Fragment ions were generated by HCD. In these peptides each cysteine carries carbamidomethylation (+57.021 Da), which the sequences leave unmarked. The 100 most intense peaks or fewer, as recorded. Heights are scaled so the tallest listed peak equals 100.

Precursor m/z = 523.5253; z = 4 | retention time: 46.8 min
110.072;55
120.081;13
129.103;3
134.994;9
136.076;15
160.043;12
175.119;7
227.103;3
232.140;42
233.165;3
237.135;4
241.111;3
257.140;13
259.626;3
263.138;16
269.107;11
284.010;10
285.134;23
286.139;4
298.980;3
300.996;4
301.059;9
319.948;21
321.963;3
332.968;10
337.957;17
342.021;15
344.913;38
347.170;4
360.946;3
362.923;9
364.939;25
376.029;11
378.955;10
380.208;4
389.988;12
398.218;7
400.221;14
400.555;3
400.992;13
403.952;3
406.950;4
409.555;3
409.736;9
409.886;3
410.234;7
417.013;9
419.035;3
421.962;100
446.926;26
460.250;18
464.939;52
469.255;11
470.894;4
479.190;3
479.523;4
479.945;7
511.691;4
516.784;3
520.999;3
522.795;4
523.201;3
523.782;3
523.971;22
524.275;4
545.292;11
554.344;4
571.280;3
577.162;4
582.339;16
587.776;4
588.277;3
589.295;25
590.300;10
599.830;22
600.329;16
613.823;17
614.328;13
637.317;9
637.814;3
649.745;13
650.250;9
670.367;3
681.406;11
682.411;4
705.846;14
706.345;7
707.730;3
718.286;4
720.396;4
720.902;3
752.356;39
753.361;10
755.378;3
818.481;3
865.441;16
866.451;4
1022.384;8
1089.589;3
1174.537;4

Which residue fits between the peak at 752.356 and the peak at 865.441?
The distance between the peaks is 113.085, which fits the residue mass of leucine or isoleucine (L/I), 113.084.

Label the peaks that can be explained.
y1 +R: 175.119
y2 +G: 232.140
y3 +D: 347.170
y4 +L: 460.250
y5 +E: 589.295
y6 +Y: 752.356
y7 +L: 865.441
y10 +DGH: 1174.537
y10^2: 587.776
y11^2 +V: 637.317
y12^2 +H: 705.846
y12^3: 470.894
y13^2 +V: 755.378
b2 +HF: 285.134
b3 +I: 398.218
b4 +A: 469.255
b5 +L: 582.339
b6 +V: 681.406
b7^2 +H: 409.736
b9^2 +VD: 516.784
b10 +G: 1089.589
b10^2: 545.292
b11^2 +H: 613.823
b11^3: 409.555
b12^2 +L: 670.367
y5-18: 571.280
b3-18: 380.208
a2: 257.140
a5: 554.344
internal LDG: 286.139
immonium H: 110.072
immonium F: 120.081
immonium Y: 136.076
b11^3 iso1: 409.886
b7^2 iso1: 410.234
y10^2 iso1: 588.277
y5 iso1: 590.300
b11^2 iso1: 614.328
y11^2 iso1: 637.814
b6 iso1: 682.411
y12^2 iso1: 706.345
y6 iso1: 753.361
y7 iso1: 866.451

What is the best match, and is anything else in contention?
HFIALVHVDGHLYELDGR [99%]

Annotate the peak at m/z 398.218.
m/z 398.218, ion b3, the first 3 residues (HFI), charge 1+.

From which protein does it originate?
Ubiquitin carboxyl-terminal hydrolase isozyme L3 (UCHL3, P15374), residues 169 to 186.